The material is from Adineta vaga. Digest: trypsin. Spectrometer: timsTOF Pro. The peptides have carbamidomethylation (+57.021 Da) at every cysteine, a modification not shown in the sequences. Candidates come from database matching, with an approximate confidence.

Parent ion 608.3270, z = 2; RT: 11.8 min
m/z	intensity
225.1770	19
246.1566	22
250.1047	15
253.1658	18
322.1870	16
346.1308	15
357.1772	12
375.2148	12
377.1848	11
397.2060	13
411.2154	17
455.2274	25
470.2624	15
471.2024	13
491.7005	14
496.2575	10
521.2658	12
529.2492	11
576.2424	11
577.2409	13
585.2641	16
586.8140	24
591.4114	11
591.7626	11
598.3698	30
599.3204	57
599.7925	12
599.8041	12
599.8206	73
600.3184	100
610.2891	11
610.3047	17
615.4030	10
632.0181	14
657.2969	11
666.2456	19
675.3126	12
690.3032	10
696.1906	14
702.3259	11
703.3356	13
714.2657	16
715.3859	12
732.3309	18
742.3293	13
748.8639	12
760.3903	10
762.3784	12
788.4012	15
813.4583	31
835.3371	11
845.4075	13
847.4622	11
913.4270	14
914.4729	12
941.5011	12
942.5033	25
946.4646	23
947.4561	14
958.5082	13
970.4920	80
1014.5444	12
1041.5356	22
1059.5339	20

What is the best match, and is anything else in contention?
RITLGGNEEAR
Match probability: 99%

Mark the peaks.
246.1566 -> y2 | 253.1658 -> b2-NH3 | 521.2658 -> b10^2 | 598.3698 -> b6 | 599.3204 -> parent-H2O^2 | 599.8206 -> parent-NH3^2 | 600.3184 -> parent-NH3^2 M+1 | 657.2969 -> y6-H2O | 675.3126 -> y6 | 732.3309 -> y7 | 845.4075 -> y8 | 942.5033 -> a9 | 946.4646 -> y9 | 970.4920 -> b9 | 1041.5356 -> b10 | 1059.5339 -> y10

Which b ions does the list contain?
b6, b9 and b10.

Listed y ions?
y2, y6, y7, y8, y9 and y10.

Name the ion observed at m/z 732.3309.
m/z 732.3309 represents y7, namely the last 7 residues (GGNEEAR), charge 1+.

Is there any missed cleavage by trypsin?
It contains 1, located after R1.